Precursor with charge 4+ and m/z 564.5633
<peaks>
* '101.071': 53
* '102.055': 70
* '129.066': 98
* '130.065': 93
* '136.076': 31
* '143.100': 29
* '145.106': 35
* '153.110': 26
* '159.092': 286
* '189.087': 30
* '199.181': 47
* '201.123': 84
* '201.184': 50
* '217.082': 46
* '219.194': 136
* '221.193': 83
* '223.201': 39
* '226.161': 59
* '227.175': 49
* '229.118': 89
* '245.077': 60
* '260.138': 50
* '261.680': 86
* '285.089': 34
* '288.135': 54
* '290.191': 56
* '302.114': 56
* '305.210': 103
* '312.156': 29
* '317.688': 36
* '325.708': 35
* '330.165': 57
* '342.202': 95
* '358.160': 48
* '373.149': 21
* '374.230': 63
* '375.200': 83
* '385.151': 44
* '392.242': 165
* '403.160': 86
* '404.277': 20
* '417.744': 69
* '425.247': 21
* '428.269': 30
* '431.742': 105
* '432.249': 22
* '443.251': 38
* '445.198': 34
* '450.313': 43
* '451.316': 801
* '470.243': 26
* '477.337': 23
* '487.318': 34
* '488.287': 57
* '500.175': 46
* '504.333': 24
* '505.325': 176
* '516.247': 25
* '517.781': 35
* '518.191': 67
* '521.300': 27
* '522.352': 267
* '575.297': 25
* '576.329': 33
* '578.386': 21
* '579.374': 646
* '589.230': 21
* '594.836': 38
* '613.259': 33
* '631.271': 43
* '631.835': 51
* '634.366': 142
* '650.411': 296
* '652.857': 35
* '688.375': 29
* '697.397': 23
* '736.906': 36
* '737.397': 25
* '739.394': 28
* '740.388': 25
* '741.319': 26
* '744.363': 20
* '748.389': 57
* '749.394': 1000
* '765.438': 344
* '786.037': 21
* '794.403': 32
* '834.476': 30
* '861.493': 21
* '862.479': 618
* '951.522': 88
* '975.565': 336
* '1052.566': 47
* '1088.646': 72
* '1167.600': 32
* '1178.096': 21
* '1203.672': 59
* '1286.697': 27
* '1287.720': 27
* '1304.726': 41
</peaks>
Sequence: (itraq8)-SLEDILLDTWDAGAK(itraq8) 99%
Molecular formula: C87[13C]14H163N23[15N]2O32
Theoretical neutral mass: 2254.2306 Da
Intensity explained: 79%
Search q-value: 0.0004
Neutral mass: 2254.224 Da
Order taken from the database: none
Ions assigned:
- int(AG-28), 101.071
- imm(E), 102.055
- int(AG), 129.066
- imm(W), 159.092
- int(DT-28), 189.087
- int(IL-28), 199.181
- int(DI-28), 201.123
- int(DT), 217.082
- y1^2, 226.161
- int(IL), 227.175
- int(DI), 229.118
- int(ED), 245.077
- int(TW-28), 260.138
- y2^2, 261.680
- int(TW), 288.135
- y3^2, 290.191
- int(WD), 302.114
- tag ion, 305.210
- int(LDT-18), 312.156
- y4^2, 325.708
- int(LDT), 330.165
- int(DIL), 342.202
- int(LED), 358.160
- int(WDA), 373.149
- int(DTW-18), 385.151
- b1, 392.242
- int(DTW), 403.160
- int(LLDT), 443.251
- y1, 451.316
- a2, 477.337
- b2-18, 487.318
- b2, 505.325
- int(LDTW), 516.247
- y7-18^2, 517.781
- y2, 522.352
- y8-18^2, 575.297
- y3, 579.374
- y9-18^2, 631.835
- b3, 634.366
- y4, 650.411
- y10-18^2, 688.375
- b4, 749.394
- y5, 765.438
- b5, 862.479
- y6, 951.522
- b6, 975.565
- y7, 1052.566
- b7, 1088.646
- y8, 1167.600
- b8, 1203.672
- b9-18, 1286.697
- b9, 1304.726

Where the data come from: The sample derives from Phaeodactylum tricornutum. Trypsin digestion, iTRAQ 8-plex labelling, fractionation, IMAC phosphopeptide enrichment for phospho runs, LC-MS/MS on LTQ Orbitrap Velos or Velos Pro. Conditions of this sample: material: cells. For digestion, trypsin was used. The instrument was LTQ Orbitrap Velos.